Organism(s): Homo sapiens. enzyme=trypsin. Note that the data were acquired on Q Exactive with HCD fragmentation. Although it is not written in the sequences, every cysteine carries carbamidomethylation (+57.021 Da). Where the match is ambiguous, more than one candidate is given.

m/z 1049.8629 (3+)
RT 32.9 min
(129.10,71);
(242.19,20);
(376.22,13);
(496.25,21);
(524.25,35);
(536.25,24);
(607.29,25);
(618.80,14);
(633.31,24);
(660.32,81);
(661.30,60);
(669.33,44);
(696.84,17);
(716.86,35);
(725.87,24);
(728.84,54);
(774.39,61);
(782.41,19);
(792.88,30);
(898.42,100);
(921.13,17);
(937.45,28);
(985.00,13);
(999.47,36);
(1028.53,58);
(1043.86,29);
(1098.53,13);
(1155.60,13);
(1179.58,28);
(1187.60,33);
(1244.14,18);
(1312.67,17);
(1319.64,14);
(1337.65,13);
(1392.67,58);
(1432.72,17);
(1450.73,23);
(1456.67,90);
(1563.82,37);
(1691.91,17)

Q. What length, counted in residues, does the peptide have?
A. 28 residues in total.

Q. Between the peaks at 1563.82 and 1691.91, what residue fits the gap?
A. The spacing comes out at 128.09. That corresponds to lysine (K), residue mass 128.09.

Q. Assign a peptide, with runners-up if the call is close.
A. ALSDHHIYLEGTLLKPNM(+15.99)VTPGHACTQK - very high

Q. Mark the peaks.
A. [(129.10, "y1-H2O"), (242.19, "int. LK"), (376.22, "y3"), (496.25, "a5"), (524.25, "b5"), (536.25, "y4"), (607.29, "y5"), (618.80, "b11++"), (633.31, "a6"), (660.32, "b12-H2O++"), (661.30, "b6"), (669.33, "b12++"), (696.84, "y13-CH4SO++"), (716.86, "b13-H2O++"), (725.87, "b13++"), (728.84, "y13++"), (774.39, "b7"), (782.41, "b14++"), (792.88, "y14++"), (898.42, "y8"), (937.45, "b8"), (985.00, "y18++"), (999.47, "y9"), (1028.53, "prec-CH4SO+++"), (1043.86, "prec-H2O+++"), (1098.53, "y10"), (1155.60, "y21-CH4SO++"), (1179.58, "b10"), (1187.60, "y21++"), (1244.14, "y22++"), (1312.67, "y23++"), (1319.64, "b12-H2O"), (1337.65, "b12"), (1392.67, "y13-CH4SO"), (1432.72, "b13-H2O"), (1450.73, "b13"), (1456.67, "y13"), (1563.82, "b14"), (1691.91, "b15")]